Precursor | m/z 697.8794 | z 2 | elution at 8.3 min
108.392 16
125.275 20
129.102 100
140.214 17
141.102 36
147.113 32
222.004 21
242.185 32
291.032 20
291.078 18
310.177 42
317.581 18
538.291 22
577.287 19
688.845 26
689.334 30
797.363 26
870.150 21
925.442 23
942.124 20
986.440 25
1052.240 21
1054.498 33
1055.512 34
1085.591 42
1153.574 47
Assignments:
y1 +K	147.113
y2 +Y	310.177
y4 +ID	538.291
y7 +GSD	797.363
y9 +EK	1054.498
y10 +V	1153.574
y10++	577.287
b2 +IK	242.185
b10	1085.591
y1-H2O	129.102
Top hit: IKVEKGSDIDYK
Match confidence: 0.99
Modifications: none | Chemical formula: C62H103N15O21 | Bond coverage: 6 of 11 | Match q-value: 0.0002 | From protein: Pyruvate, phosphate dikinase (CPZ25_001755, A0A4V1GLK3) | Location: 727-738 | Stretches of unproven order: I1-K2, E4-K5, G6-D8, I9-D10

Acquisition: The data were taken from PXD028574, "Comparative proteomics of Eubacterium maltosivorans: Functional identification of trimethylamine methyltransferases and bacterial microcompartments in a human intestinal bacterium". The material is from Eubacterium maltosivorans. Conditions of this sample: material: cells; medium: basal medium with 2.5 g/L peptone and 2.5 g/L yeast extract; time: late exponential phase. Digested with trypsin. Tandem mass spectra were obtained on Orbitrap Exploris 480 by means of HCD fragmentation.